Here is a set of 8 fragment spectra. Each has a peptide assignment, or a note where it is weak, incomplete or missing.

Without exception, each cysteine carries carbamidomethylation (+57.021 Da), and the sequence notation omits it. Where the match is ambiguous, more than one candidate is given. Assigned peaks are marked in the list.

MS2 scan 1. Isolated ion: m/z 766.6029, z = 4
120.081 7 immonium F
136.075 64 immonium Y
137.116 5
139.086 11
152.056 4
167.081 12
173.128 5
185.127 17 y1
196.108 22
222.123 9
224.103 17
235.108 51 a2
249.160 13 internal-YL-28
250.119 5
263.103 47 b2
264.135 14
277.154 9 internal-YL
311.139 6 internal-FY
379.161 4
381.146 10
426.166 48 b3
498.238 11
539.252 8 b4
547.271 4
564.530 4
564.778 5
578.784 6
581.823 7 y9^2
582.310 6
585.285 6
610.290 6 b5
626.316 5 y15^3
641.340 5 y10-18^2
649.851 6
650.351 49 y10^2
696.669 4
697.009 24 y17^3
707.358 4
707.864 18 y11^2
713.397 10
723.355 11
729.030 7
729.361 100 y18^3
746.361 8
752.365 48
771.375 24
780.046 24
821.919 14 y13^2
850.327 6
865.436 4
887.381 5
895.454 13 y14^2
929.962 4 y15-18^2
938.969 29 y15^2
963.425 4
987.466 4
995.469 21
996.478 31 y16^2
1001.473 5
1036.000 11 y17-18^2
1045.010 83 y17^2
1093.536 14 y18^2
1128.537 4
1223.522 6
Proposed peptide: DFYLATS(ph)PPDSFLDDHHLTR(+10)PHPER(+10)
Confidence: 90%
Close rivals: DFYLAT(ph)SPPDSFLDDHHLTR(+10)PHPER(+10) (10%)
These differ only in where the modification sits.
Calculated monoisotopic mass: 3062.3827 Da
Bond coverage: 14 of 24
From protein: 5'-AMP-activated protein kinase catalytic subunit alpha-1 (PRKAA1, Q13131)
Location: 350-374

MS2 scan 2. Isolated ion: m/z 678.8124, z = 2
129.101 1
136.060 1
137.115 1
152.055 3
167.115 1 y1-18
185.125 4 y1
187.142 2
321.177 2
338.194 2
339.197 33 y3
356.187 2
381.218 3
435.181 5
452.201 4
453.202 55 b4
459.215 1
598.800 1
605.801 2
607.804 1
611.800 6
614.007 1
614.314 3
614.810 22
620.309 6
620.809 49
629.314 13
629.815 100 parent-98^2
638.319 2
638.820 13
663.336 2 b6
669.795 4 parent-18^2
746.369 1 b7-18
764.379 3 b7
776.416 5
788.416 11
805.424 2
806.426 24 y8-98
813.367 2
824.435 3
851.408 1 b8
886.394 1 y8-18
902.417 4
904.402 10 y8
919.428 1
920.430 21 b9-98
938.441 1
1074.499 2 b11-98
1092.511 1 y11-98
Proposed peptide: R(+10)GNDPLTSS(ph)PGR(+10)
Confidence: 98%
Calculated monoisotopic mass: 1355.6098 Da
Bond coverage: 6 of 11
From protein: DNA replication licensing factor MCM2 (MCM2, P49736)
Location: 19-30

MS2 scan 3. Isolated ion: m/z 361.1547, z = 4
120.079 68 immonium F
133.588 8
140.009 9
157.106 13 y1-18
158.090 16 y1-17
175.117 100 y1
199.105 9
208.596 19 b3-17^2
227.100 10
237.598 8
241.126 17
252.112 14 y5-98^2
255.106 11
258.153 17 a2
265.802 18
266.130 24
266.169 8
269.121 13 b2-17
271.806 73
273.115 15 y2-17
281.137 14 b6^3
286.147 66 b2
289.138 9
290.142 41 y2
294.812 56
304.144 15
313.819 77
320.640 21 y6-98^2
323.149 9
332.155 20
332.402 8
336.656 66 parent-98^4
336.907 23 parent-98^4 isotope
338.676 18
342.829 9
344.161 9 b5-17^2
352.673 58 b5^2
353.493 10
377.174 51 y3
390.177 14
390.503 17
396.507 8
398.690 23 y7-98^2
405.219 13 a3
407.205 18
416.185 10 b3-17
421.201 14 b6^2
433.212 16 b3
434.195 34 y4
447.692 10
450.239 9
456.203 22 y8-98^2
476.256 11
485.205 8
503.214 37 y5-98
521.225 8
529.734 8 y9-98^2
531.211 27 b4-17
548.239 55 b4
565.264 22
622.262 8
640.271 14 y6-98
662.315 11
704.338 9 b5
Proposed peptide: REFDRHS(ph)GSDR
Confidence: 90%
Close rivals: REFDRHSGS(ph)DR (5%)
These differ only in where the modification sits.
Calculated monoisotopic mass: 1440.5896 Da
Bond coverage: 9 of 10
From protein: SERPINE1 mRNA-binding protein 1 (SERBP1, Q8NC51)
Location: 191-201

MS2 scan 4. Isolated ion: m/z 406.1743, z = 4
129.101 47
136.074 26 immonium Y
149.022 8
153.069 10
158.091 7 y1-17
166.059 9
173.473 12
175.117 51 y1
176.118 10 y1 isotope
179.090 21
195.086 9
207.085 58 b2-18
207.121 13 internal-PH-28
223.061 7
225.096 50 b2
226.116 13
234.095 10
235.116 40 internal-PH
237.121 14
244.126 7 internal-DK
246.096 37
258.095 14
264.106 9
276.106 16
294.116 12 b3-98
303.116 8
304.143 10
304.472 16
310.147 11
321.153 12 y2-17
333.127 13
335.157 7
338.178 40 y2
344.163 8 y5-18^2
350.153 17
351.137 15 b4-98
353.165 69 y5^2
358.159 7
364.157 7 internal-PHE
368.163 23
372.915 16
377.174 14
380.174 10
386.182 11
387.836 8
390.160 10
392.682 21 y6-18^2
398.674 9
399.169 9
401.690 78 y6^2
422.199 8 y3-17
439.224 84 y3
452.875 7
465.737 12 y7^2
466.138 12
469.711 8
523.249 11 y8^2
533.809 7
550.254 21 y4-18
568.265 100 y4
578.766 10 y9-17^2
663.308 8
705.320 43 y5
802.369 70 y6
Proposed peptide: HSS(ph)GQDKPHETYR
Confidence: 80%
Close rivals: HS(ph)SGQDKPHETYR (15%)
These differ only in where the modification sits.
From protein: General transcription factor 3C polypeptide 1 (GTF3C1, Q12789)
Location: 601-613

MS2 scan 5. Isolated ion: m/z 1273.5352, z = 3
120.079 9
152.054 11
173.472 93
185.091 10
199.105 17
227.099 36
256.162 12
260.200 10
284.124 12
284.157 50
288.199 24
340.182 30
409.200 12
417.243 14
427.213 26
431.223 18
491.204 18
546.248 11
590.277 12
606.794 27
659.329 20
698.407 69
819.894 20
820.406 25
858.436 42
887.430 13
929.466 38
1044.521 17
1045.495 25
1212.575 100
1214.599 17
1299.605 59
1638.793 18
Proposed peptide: no confident match

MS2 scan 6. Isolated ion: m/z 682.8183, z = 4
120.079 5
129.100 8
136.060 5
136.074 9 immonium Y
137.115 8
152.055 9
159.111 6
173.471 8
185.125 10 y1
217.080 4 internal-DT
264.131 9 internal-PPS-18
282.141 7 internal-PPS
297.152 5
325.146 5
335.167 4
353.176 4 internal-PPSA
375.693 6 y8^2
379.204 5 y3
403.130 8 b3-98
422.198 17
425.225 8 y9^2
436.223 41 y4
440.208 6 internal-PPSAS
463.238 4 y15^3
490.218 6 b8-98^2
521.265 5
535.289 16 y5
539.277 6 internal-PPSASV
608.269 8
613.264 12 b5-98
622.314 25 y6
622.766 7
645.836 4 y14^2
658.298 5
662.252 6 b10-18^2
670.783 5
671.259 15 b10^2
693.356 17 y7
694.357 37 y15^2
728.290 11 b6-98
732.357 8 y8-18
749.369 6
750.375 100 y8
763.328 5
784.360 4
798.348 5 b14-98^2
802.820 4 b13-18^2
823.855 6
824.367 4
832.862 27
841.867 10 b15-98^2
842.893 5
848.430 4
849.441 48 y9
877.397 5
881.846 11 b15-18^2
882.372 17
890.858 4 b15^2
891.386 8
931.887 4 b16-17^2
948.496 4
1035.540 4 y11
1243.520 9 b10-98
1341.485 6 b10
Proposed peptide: S(ph)R(+10)S(ph)PLDK(+8)DTYPPSASVVGASVGGHR(+10)
Confidence: 99%
Calculated monoisotopic mass: 2727.2413 Da
Bond coverage: 12 of 24
From protein: RNA-binding protein 15 (RBM15, Q96T37)
Location: 257-281

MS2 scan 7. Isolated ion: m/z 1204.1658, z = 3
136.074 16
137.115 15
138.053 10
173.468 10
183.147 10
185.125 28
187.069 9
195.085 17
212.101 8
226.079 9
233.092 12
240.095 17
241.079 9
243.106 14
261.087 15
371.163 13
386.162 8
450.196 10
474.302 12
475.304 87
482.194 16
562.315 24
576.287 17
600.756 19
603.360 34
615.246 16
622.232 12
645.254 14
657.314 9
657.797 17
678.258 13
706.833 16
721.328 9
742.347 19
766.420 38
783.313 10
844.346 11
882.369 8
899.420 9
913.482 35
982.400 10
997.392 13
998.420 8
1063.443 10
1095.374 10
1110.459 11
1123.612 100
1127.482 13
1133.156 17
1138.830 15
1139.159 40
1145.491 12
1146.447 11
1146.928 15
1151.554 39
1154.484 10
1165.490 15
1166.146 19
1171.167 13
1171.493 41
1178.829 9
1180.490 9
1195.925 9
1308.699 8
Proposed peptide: none found

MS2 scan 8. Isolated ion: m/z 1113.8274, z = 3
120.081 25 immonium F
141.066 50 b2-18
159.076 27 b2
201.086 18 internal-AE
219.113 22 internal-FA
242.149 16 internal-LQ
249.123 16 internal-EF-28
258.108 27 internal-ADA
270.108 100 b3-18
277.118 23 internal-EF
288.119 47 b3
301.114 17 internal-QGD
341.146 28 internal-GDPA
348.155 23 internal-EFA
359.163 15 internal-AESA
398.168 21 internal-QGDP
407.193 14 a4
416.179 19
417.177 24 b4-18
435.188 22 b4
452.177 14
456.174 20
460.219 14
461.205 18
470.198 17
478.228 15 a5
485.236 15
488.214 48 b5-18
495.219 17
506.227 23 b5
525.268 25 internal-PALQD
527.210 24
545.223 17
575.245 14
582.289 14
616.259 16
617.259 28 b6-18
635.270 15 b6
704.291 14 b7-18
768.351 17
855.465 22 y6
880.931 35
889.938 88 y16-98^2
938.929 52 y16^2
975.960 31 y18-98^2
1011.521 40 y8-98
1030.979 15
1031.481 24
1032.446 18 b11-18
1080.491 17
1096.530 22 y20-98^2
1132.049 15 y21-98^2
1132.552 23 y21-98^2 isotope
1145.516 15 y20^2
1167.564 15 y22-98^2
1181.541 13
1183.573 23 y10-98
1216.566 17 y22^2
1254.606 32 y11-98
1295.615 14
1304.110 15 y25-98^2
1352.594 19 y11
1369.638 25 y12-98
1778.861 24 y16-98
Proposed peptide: GTEFAESADAALQGDPALQDAGDSS(ph)RKEYFI
Confidence: 75%
Close rivals: GTEFAESADAALQGDPALQDAGDS(ph)SRKEYFI (20%)
These differ only in where the modification sits.
From protein: Glycophorin-C (GYPC, P04921)
Location: 98-128

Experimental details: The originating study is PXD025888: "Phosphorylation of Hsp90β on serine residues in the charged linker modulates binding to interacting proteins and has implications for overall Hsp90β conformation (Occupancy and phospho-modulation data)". This one is from Homo sapiens. The spectra were recorded on Orbitrap Fusion.